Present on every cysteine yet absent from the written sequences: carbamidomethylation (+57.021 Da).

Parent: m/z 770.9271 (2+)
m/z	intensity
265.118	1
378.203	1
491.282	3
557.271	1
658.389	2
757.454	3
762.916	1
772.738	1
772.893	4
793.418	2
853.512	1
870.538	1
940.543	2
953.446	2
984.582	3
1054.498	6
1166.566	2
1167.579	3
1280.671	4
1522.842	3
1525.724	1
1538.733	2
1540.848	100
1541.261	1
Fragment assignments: y6 at 658.389; y7 +V at 757.454; y8 +I at 870.538; y9 +N at 984.582; b4 at 557.271; y8-NH3 at 853.512; precursor at 1540.848
Proposed peptides:
* PNMK(+86.04)NIVVVEGVR (0.40)
Precursor neutral mass: 1539.840 Da

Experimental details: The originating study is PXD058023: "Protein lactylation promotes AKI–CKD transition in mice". The biological source of the sample is Mus musculus. Experimental condition: material: kidney. The enzyme used for digestion was trypsin. Data acquired on timsTOF Pro. Charge deconvolution was applied to those fragments whose charge was readable.